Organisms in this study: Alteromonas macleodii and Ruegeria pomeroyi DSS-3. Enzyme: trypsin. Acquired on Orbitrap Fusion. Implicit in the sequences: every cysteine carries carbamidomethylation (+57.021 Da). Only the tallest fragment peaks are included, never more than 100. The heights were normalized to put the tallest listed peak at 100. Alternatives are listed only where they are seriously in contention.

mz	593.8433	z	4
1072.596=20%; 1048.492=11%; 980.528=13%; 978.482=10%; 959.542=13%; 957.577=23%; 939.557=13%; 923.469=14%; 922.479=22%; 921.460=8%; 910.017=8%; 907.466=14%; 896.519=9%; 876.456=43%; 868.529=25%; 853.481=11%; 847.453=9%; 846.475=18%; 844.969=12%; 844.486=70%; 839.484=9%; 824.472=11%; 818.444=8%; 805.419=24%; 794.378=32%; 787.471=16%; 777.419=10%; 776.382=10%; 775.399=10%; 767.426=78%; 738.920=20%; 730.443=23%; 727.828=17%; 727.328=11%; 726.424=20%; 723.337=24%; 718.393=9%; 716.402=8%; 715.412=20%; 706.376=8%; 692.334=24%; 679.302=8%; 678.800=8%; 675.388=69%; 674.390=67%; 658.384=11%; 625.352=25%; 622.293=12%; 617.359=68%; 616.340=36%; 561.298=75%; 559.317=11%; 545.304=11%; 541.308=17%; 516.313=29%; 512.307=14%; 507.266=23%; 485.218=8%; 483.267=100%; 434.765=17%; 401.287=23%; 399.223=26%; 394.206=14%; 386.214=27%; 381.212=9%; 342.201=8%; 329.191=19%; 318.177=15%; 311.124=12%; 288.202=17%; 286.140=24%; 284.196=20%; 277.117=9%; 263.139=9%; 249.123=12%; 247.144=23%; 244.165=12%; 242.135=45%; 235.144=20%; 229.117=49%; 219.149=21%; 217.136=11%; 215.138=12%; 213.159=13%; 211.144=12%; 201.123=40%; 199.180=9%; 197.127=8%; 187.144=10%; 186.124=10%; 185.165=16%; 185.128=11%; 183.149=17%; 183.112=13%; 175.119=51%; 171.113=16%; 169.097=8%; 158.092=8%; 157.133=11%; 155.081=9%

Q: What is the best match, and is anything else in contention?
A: VGKLEQALGQVLRPESLAPGPGR, 90%

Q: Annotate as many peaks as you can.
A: y1-NH3 at 158.092; y1 at 175.119; y5++ at 242.135; y3 at 329.191; y4 at 386.214; y5 at 483.267; y12-H2O++ at 616.340; y12++ at 625.352; b7 at 726.424; y14++ at 738.920; y15++ at 767.426; b8 at 839.484; b16-H2O++ at 844.486; b16-NH3++ at 844.969; b16++ at 853.481; a9 at 868.529; b9 at 896.519; b17++ at 910.017; y10 at 980.528
Probably co-isolated: AKEFELSDGALTDIIR (3+), giving y2 at 288.202; y3 at 401.287; y4 at 516.313; y5 at 617.359; y6 at 730.443; b10 at 1048.492